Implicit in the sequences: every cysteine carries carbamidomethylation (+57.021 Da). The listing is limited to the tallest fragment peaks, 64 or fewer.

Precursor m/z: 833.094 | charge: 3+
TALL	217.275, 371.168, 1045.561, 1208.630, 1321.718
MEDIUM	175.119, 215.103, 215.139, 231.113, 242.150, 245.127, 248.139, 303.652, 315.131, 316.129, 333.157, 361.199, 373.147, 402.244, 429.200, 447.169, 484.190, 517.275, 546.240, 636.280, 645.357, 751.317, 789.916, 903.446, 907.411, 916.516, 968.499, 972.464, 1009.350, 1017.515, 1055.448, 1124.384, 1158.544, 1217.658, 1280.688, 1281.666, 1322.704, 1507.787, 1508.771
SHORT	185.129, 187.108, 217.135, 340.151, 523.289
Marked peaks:
y1 +R 175.119
y3 +NL 402.244
y4 +D 517.275
y5 +K 645.357
y8 +GTI 916.516
y9 +E 1045.561
y9++ 523.289
y10 +Y 1208.630
y11 +L 1321.718
y12 +W 1507.787
y13++ +A 789.916
b3 +QFG 333.157
b3-NH3 316.129
b4-NH3 447.169
b5-NH3 546.240
b9-H2O 972.464
b10-H2O 1158.544
a2 248.139
int(TI) 215.139
int(LQ) 242.150
int(QDA) 315.131
Call: QFGMVLQDAWLYEGTIKDNLR
How sure: good
Other candidates: nothing close
PTMs: none; Formula: C113H173N29O33S; Theoretical neutral mass: 2496.2471 Da; Share of listed intensity explained: 49%; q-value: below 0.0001; Protein's organism: Streptococcus mutans; Neutral mass: 2496.260 Da; Order not fixed by the main ion series: Q1-G3, M4-D8, G14-I16, N19-L20

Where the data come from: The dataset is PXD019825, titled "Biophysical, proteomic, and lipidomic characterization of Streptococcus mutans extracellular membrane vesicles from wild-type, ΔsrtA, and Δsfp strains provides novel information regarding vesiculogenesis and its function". The sample comes from Streptococcus mutans serotype C. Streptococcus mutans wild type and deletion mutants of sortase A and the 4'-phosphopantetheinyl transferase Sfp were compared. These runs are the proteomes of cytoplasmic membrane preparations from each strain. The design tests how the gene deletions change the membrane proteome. Recorded for this sample: material: cytoplasmic membrane; medium: Terleckyj defined medium; genotype: wild type. For digestion, trypsin was used. Analysis was carried out on Q Exactive HF.